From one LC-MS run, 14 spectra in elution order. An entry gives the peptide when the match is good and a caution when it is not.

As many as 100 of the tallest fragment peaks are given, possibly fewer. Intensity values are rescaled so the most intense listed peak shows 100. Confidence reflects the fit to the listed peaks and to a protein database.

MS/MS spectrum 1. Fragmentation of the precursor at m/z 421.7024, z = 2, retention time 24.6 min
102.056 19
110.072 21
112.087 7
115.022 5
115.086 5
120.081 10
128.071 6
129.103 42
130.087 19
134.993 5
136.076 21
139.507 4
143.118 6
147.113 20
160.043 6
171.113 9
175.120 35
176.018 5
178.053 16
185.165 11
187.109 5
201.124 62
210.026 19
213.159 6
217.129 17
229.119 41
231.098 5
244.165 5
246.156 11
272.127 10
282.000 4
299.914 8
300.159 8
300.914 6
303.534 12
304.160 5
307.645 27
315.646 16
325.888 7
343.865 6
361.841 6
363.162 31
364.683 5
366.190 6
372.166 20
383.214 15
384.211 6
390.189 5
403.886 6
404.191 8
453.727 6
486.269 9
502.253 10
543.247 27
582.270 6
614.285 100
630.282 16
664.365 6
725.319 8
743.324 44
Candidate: VEAC[Carbamidomethyl]HAR (prob. 0.99)
Monoisotopic mass: 841.3865 Da
Peptide ends: one end was not made by the enzyme
Peak identities:
- Imm-E, 102.056
- Imm-H, 110.072
- Imm-R-NH3, 112.087
- y1, 175.120
- a2, 201.124
- b2, 229.119
- y2, 246.156
- y4 2+, 272.127
- b3, 300.159
- y5 2+, 307.645
- y6-H2O 2+, 363.162
- y3-NH3, 366.190
- y6 2+, 372.166
- y3, 383.214
- y4, 543.247
- y5, 614.285
- y6-H2O, 725.319
- y6, 743.324

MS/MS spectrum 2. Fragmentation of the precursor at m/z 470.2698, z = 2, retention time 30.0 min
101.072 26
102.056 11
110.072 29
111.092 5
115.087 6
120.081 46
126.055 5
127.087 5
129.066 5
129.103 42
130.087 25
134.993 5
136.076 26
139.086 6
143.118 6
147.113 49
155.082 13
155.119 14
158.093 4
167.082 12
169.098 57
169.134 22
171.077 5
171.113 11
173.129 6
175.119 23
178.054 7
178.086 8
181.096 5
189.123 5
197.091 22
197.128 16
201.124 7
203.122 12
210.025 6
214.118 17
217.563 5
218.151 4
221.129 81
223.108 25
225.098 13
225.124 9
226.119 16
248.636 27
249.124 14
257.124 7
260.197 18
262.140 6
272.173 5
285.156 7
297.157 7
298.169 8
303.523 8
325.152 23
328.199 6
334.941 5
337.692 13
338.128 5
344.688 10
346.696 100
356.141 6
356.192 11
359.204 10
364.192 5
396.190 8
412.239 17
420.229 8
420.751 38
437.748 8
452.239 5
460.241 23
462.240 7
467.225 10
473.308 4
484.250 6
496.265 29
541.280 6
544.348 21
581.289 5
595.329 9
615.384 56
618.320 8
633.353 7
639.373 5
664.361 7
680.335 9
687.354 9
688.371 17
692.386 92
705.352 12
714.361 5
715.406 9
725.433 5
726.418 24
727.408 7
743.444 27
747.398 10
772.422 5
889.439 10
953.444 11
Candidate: [Acetyl]-GPQAANVIK (prob. 0.90)
Monoisotopic mass: 938.5185 Da
Peak identities:
- Imm-Q, 101.072
- y1-H2O, 129.103
- y1-NH3, 130.087
- y1, 147.113
- a2, 169.098
- b2, 197.091
- int(AAN), 257.124
- y2, 260.197
- int(ANV), 285.156
- a3, 297.157
- b3, 325.152
- int(AANV), 356.192
- b4, 396.190
- y8-NH3 2+, 412.239
- y8 2+, 420.751
- b5, 467.225
- y4, 473.308
- y5, 544.348
- y6, 615.384
- b7, 680.335
- y7-NH3, 726.418
- y7, 743.444

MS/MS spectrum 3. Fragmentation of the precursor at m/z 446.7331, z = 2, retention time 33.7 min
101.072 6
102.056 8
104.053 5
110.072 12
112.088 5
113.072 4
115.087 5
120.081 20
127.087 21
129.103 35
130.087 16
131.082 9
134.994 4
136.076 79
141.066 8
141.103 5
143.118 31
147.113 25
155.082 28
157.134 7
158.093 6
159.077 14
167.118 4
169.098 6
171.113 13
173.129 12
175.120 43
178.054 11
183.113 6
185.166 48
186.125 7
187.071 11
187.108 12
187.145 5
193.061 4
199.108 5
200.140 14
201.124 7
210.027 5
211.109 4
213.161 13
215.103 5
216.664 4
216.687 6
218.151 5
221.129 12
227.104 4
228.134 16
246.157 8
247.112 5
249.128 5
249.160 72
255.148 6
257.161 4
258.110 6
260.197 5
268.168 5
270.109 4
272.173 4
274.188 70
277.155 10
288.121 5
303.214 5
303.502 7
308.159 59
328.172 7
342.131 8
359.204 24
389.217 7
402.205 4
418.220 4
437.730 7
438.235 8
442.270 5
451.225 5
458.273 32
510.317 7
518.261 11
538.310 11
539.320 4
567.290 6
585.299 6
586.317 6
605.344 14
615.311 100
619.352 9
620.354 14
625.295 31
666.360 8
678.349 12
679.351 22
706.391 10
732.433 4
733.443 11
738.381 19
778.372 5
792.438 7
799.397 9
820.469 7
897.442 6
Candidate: IYPEDVR selected as M+1 (prob. 0.99)
Monoisotopic mass: 890.4498 Da
Peak identities:
- Imm-E, 102.056
- Imm-R-NH3, 112.088
- Imm-Y, 136.076
- y1-NH3, 158.093
- y1, 175.120
- a2, 249.160
- y2-NH3, 257.161
- y2, 274.188
- b2, 277.155
- y5 2+, 308.159
- int(PED), 342.131
- y3, 389.217
- y4, 518.261
- y5, 615.311
- y6, 778.372

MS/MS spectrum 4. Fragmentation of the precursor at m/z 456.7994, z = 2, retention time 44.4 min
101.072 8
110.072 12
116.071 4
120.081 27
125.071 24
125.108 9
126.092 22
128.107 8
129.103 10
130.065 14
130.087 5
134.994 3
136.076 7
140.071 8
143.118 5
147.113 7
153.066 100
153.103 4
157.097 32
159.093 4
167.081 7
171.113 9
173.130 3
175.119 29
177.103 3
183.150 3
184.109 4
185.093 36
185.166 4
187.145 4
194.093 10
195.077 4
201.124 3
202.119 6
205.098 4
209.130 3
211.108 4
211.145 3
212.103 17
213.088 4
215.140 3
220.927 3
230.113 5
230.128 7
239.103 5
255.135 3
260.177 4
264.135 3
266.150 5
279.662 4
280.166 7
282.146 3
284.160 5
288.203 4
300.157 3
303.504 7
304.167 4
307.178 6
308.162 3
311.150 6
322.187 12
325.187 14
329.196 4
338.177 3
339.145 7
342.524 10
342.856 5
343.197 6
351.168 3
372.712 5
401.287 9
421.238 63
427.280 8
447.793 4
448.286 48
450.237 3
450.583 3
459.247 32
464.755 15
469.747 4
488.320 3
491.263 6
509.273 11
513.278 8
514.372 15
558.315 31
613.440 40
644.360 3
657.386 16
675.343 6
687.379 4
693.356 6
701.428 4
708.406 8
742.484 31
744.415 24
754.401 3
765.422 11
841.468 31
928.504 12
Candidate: [Acetyl]-KEVIILR (prob. 0.90)
Monoisotopic mass: 911.5804 Da
Peak identities:
- a1, 143.118
- b1, 171.113
- y1, 175.119
- b2-H2O, 282.146
- y2, 288.203
- b2, 300.157
- y3, 401.287
- p-H2O 2+, 447.793
- p-NH3 2+, 448.286
- y4, 514.372
- y5, 613.440
- y6, 742.484

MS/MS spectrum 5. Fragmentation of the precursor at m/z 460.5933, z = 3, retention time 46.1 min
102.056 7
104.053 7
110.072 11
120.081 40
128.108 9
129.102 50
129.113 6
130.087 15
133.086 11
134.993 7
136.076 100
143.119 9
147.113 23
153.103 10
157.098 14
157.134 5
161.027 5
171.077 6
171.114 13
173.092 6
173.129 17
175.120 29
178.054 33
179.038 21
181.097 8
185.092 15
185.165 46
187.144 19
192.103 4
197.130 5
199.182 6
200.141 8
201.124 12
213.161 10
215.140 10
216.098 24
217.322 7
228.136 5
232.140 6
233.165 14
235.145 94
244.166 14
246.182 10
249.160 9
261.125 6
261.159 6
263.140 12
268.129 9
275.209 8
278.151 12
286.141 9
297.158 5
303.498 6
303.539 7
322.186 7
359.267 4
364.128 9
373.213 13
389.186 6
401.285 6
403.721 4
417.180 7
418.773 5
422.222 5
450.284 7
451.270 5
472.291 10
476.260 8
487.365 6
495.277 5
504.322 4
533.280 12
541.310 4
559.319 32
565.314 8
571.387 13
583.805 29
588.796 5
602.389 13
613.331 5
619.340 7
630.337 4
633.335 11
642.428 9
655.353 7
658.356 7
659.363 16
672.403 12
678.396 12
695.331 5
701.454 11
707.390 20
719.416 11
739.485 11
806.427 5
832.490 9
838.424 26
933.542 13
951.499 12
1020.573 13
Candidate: IVTNIC[Carbamidomethyl]IDKFR selected as M+1 (prob. 0.99)
Monoisotopic mass: 1377.7439 Da
Peak identities:
- Imm-F, 120.081
- Imm-R, 129.113
- y1, 175.120
- a2, 185.165
- b2, 213.161
- y2, 322.186
- y3, 450.284
- y7 2+, 476.260
- y8 2+, 533.280
- y4, 565.314
- y9 2+, 583.805
- y10 2+, 633.335
- y5, 678.396
- y6, 838.424

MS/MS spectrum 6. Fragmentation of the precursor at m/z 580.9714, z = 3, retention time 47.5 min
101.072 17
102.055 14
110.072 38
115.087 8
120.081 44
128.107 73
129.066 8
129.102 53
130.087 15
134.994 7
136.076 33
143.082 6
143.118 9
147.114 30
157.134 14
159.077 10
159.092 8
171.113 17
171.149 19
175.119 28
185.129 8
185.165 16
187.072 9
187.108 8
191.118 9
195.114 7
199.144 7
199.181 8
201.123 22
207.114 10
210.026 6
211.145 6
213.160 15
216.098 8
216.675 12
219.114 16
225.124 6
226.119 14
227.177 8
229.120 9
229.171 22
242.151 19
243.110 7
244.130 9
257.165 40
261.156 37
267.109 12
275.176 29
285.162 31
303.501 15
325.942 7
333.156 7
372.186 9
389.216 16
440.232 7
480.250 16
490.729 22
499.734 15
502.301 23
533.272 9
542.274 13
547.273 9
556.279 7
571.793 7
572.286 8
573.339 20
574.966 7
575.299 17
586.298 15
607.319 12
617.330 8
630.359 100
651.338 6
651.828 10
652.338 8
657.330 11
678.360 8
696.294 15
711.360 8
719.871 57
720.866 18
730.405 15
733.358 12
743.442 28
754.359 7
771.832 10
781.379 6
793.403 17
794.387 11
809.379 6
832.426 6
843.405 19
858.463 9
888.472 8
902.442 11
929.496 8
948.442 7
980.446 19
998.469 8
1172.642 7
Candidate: [Acetyl]-LFHEKDADLGALQNK (prob. 0.80)
Peak identities:
- Imm-Q, 101.072
- Imm-E, 102.055
- Imm-H, 110.072
- Imm-F, 120.081
- a1, 128.107
- int(GA), 129.066
- y1-H2O, 129.102
- y1-NH3, 130.087
- int(LG-CO), 143.118
- y1, 147.114
- int(AL-CO), 157.134
- int(DA-CO), 159.077
- int(LG), 171.113
- int(AL), 185.129
- int(DA), 187.072
- y3 2+, 195.114
- int(DL-CO), 201.123
- int(DL), 229.120
- int(LQ), 242.151
- int(QN), 243.110
- y2-NH3, 244.130
- y2, 261.156
- int(HE), 267.109
- a2, 275.176
- b2-H2O, 285.162
- y3-NH3, 372.186
- y3, 389.216
- b3, 440.232
- y13 3+, 480.250
- b8-H2O 2+, 490.729
- b8 2+, 499.734
- y4, 502.301
- int(FHEK), 542.274
- b9-H2O 2+, 547.273
- b9 2+, 556.279
- y5, 573.339
- p-H2O 3+, 574.966
- p-NH3 3+, 575.299
- y6, 630.359
- y12 2+, 651.338
- y13-NH3 2+, 711.360
- y13 2+, 719.871
- y7, 743.442
- y14 2+, 793.403
- b6-H2O, 794.387
- y8, 858.463
- y9, 929.496
- b8-H2O, 980.446
- b8, 998.469
- y11, 1172.642

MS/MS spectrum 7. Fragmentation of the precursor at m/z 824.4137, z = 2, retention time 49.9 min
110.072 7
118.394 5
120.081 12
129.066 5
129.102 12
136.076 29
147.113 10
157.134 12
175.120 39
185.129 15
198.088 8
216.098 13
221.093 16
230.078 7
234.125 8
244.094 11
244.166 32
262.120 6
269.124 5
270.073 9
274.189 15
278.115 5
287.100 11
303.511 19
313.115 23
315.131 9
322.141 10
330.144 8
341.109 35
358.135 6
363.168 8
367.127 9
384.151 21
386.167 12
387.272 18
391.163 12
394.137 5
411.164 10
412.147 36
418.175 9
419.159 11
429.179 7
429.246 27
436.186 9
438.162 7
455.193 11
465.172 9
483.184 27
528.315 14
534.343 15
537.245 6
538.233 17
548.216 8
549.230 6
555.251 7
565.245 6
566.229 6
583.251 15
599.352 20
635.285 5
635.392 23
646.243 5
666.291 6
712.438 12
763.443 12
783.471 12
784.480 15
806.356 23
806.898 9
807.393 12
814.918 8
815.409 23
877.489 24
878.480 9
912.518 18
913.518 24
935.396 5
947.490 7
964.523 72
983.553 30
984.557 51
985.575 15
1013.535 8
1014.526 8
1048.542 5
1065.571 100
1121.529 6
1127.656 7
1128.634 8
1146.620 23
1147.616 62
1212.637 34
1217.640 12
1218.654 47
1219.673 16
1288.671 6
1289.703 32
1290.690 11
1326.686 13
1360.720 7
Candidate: YGTNFTSNQTFLVR (prob. 0.99)
Monoisotopic mass: 1646.8053 Da
Peptide ends: one end was not made by the enzyme
Peak identities:
- Imm-F, 120.081
- Imm-Y, 136.076
- y1, 175.120
- b2, 221.093
- y2, 274.189
- b3, 322.141
- int(SNQ), 330.144
- int(TNF), 363.168
- y3, 387.272
- b4-H2O, 418.175
- b4-NH3, 419.159
- b4, 436.186
- y4, 534.343
- b5-H2O, 565.245
- b5-NH3, 566.229
- b5, 583.251
- y5, 635.392
- b6-H2O, 666.291
- y6, 763.443
- p-H2O 2+, 815.409
- y7, 877.489
- y8-NH3, 947.490
- y8, 964.523
- y9-NH3, 1048.542
- y9, 1065.571
- y10, 1212.637
- y11, 1326.686

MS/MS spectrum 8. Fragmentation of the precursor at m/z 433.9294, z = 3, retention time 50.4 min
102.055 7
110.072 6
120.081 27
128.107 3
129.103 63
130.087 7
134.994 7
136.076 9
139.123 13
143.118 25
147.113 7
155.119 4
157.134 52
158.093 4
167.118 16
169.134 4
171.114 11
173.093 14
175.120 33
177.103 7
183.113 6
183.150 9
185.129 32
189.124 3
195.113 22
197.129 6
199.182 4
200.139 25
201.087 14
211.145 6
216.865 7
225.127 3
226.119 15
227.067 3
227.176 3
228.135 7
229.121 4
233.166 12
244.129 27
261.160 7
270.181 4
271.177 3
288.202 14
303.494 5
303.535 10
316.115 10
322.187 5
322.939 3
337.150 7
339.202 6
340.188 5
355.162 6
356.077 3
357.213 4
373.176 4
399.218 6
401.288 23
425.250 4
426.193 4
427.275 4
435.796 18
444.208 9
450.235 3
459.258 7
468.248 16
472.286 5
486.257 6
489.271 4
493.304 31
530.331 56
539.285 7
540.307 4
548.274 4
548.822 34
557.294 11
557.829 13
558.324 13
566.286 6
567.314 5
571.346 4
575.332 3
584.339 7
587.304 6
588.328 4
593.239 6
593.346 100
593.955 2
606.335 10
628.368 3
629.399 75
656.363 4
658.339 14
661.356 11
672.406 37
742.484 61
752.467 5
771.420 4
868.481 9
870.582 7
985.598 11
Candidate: IAEDKLVELIR selected as M+1 (prob. 0.99)
Monoisotopic mass: 1297.7606 Da
Peak identities:
- Imm-E, 102.055
- a2, 157.134
- y1-NH3, 158.093
- b2-H2O, 167.118
- int(AE-CO), 173.093
- y1, 175.120
- b2, 185.129
- int(LI-CO), 199.182
- int(AE), 201.087
- int(LI), 227.176
- int(VE), 229.121
- int(DK), 244.129
- y2-NH3, 271.177
- y2, 288.202
- int(AED), 316.115
- int(DKL), 357.213
- y3, 401.288
- y7-NH3 2+, 427.275
- y7 2+, 435.796
- int(AEDK), 444.208
- int(EDKL), 486.257
- y8 2+, 493.304
- y4, 530.331
- b5-H2O, 539.285
- y9-H2O 2+, 548.822
- b5, 557.294
- y9 2+, 557.829
- y10-H2O 2+, 584.339
- y10 2+, 593.346
- y5, 629.399
- y6, 742.484
- y7, 870.582
- y8, 985.598

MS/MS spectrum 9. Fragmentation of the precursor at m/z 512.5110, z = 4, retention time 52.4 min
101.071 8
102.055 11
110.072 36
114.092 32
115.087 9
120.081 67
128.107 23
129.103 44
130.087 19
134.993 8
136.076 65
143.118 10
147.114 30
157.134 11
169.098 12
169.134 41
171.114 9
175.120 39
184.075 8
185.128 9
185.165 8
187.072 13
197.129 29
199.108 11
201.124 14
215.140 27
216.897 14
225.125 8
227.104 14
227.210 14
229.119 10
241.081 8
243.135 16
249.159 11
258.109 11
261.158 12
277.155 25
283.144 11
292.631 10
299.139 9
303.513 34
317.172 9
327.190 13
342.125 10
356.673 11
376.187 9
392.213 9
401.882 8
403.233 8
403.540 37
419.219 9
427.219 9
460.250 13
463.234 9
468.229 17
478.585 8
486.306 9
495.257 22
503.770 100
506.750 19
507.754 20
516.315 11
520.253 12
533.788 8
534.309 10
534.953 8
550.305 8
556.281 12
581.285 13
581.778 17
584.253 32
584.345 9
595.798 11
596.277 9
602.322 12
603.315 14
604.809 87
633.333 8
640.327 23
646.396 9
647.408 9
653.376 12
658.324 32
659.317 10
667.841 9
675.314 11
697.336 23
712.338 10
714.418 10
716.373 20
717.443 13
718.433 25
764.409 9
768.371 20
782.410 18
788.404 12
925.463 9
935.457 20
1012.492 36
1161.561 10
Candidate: M[Oxidation]GHIELAAPVSHIW[Dioxidation]YFK (prob. 0.70); else MGH[Oxidation]IELAAPVSHIW[Dioxidation]YFK (prob. 0.15)
The doubt is over which residue is modified.
Peak identities (best match):
- Imm-E, 102.055
- Imm-H, 110.072
- Imm-F, 120.081
- y1-H2O, 129.103
- y1-NH3, 130.087
- Imm-Y, 136.076
- y1, 147.114
- y2-NH3, 277.155
- b5 2+, 292.631
- b3, 342.125
- y9 3+, 403.540
- y10 3+, 427.219
- y6 2+, 463.234
- y7 2+, 506.750
- b5-CH4SO, 520.253
- int(PVSHI), 534.309
- y8 2+, 556.281
- b5, 584.253
- y9-H2O 2+, 595.798
- y9 2+, 604.809
- b6-CH4SO, 633.333
- y10 2+, 640.327
- y4, 675.314
- b6, 697.336
- b7, 768.371
- y5, 788.404
- y6, 925.463
- y7, 1012.492

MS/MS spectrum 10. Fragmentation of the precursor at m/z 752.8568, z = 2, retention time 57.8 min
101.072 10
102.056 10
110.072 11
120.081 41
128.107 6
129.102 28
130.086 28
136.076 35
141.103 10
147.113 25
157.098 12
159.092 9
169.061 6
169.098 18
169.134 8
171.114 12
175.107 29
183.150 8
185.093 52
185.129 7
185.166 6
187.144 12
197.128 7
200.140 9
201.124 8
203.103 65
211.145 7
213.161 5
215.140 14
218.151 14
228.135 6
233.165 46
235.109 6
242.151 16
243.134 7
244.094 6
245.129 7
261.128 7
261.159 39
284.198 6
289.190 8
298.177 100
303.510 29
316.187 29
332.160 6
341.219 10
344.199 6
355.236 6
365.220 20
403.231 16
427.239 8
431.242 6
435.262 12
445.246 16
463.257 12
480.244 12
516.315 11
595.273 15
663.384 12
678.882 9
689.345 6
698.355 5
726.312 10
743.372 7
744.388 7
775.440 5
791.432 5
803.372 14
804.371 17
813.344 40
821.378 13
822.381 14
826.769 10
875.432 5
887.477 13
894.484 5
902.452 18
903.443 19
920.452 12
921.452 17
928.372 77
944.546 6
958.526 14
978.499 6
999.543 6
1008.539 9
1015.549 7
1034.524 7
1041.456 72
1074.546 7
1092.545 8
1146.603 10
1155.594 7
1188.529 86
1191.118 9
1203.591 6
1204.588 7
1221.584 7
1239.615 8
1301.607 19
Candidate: TTIFLDSMDDFAK selected as M+1 (prob. 0.99)
Monoisotopic mass: 1502.6963 Da
Peak identities:
- Imm-F, 120.081
- y1-H2O, 129.102
- y1-NH3, 130.086
- y1, 147.113
- a2, 175.107
- b2-H2O, 185.093
- int(TI-CO), 187.144
- int(TI-H2O), 197.128
- y2-H2O, 200.140
- y2-NH3, 201.124
- b2, 203.103
- int(TI), 215.140
- y2, 218.151
- int(IF-CO), 233.165
- int(IF), 261.159
- b3-H2O, 298.177
- b3, 316.187
- y3, 365.220
- a4, 435.262
- b4-H2O, 445.246
- b4, 463.257
- y4, 480.244
- y5, 595.273
- y6, 726.312
- y7, 813.344
- y8, 928.372
- y9, 1041.456
- y10, 1188.529
- y11, 1301.607

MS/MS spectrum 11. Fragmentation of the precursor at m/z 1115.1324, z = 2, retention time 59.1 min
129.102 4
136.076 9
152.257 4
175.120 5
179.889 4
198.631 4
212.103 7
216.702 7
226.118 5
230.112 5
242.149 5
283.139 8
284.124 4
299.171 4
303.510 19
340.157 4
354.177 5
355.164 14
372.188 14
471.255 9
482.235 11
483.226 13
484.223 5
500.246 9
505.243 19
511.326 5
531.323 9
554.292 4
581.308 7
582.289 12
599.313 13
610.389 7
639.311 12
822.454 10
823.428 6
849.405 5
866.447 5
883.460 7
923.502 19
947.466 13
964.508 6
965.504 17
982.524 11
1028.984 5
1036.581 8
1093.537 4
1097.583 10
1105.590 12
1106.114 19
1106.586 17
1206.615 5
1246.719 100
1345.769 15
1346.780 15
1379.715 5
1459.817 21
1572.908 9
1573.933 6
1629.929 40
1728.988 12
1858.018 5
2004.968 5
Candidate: QTAAQVGLNVPLITYQGSLVR selected as M+1 (prob. 0.99)
Monoisotopic mass: 2227.2325 Da
Peak identities:
- Imm-Y, 136.076
- y1, 175.120
- b2-H2O, 212.103
- b2, 230.112
- b3-H2O, 283.139
- b3-NH3, 284.124
- int(AQV), 299.171
- b4-H2O, 354.177
- b4-NH3, 355.164
- b4, 372.188
- b5-H2O, 482.235
- b5-NH3, 483.226
- b5, 500.246
- y5, 531.323
- b6-H2O, 581.308
- b6-NH3, 582.289
- b6, 599.313
- b7-NH3, 639.311
- y7, 822.454
- b9-NH3, 866.447
- b9, 883.460
- y8, 923.502
- b10-H2O, 964.508
- b10-NH3, 965.504
- b10, 982.524
- y9, 1036.581
- p-NH3 2+, 1106.114
- y11, 1246.719
- y12, 1345.769
- y12 isotope, 1346.780
- y13, 1459.817
- y14, 1572.908
- y15, 1629.929
- y16, 1728.988

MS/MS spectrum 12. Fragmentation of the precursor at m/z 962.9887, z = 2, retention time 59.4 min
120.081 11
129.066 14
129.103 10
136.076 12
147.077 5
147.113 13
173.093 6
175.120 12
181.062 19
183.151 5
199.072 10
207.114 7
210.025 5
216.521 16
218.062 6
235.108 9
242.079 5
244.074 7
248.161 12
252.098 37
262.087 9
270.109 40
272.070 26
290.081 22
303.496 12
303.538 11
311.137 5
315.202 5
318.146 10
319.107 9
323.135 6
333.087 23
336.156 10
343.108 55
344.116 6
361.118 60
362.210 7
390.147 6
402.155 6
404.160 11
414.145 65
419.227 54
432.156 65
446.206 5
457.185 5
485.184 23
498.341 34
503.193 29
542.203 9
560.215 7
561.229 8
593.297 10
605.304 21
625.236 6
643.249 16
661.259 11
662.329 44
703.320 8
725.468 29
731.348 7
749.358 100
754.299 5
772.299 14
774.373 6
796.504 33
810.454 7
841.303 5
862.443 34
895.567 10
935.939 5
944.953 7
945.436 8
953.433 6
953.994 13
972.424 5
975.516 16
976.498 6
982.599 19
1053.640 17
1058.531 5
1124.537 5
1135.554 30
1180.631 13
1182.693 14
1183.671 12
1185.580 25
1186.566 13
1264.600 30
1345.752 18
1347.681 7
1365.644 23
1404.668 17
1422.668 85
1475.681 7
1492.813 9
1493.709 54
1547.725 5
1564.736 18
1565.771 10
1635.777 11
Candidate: GC[Carbamidomethyl]DVFYEASVAGGIPIIR selected as M+1 (prob. 0.99)
Monoisotopic mass: 1922.9560 Da
Peak identities:
- Imm-F, 120.081
- Imm-Y, 136.076
- y1, 175.120
- b2, 218.062
- b3, 333.087
- a4, 404.160
- b4-H2O, 414.145
- b4, 432.156
- y4, 498.341
- y7, 725.468
- y8, 796.504
- y9, 895.567
- y10, 982.599
- y11, 1053.640
- y12, 1182.693
- y13, 1345.752
- y14, 1492.813

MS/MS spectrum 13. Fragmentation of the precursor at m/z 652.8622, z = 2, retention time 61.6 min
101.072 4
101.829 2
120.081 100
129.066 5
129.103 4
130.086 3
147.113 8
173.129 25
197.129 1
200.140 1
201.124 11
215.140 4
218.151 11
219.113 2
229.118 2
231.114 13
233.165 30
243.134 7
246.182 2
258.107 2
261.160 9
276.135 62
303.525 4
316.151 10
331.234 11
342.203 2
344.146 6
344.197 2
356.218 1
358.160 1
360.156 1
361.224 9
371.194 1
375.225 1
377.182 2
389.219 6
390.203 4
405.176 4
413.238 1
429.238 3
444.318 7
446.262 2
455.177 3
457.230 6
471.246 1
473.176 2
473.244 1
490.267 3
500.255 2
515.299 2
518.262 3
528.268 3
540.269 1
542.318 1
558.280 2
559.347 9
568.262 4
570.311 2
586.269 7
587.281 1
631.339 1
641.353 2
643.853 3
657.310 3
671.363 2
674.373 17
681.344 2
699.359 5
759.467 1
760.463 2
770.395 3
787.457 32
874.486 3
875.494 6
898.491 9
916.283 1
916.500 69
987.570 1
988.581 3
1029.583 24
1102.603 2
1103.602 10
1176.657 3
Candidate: unknown

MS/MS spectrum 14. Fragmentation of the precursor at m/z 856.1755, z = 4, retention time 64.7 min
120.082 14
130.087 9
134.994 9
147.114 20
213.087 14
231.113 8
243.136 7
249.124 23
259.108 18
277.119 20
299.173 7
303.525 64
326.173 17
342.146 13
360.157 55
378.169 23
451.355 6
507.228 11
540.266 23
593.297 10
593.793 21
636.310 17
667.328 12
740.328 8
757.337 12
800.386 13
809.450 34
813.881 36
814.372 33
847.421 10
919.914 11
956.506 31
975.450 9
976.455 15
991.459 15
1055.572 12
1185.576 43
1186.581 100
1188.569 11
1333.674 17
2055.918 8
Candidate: HADAAAVKYDNDANGIPDLVDEAVFGSEYLIK selected as M+1 (prob. 0.90)
Monoisotopic mass: 3419.6521 Da
Peak identities:
- Imm-F, 120.082
- y1-NH3, 130.087
- y1, 147.114
- int(IPD), 326.173
- int(PDLVD), 540.266
- b7, 636.310
- b15 2+, 757.337
- y7, 809.450
- b16 2+, 813.881
- b18 2+, 919.914
- y8, 956.506
- b19 2+, 976.455
- y9, 1055.572

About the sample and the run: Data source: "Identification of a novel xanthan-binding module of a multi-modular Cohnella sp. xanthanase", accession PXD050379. The sample was taken from Cohnella sp. Digested with trypsin. Instrument = Q Exactive HF; fragmentation = HCD.